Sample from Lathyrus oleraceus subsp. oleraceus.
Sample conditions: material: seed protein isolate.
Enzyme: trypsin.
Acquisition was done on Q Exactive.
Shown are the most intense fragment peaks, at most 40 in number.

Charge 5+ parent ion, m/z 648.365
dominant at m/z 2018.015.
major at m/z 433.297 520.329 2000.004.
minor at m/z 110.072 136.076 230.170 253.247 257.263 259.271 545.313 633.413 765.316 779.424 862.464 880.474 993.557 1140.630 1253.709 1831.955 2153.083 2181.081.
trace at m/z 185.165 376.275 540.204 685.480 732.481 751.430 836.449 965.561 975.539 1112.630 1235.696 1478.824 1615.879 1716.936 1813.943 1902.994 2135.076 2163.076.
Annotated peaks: 376.275 y1 | 433.297 y2 | 520.329 y3 | 633.413 y4 | 732.481 y5 | 545.313 b2 | 779.424 b4 | 880.474 b5 | 993.557 b6 | 1140.630 b7 | 1253.709 b8 | 1478.824 b10 | 1615.879 b11 | 1716.936 b12 | 1831.955 b13 | 1902.994 b14 | 2018.015 b15 | 2181.081 b16 | 862.464 b5-H2O | 975.539 b6-H2O | 1235.696 b8-H2O | 1813.943 b13-H2O | 2000.004 b15-H2O | 2163.076 b16-H2O | 751.430 a4 | 965.561 a6 | 1112.630 a7 | 2153.083 a16 | 110.072 immonium H | 136.076 immonium Y | 230.170 cleaved tag
Ranked matches: {"[+229.1629]-SK[+100.0160]PHTIFLPQHTDADYILVVLSGK[+229.1629]": "good, 90%"}
Formula: C144[13C]8H239N33[15N]2O42
Matched intensity: 87%
Backbone bonds with an ion: 18 of 23
Residues the ladder does not order: S1-K2, P3-H4, P9-Q10, I17-V19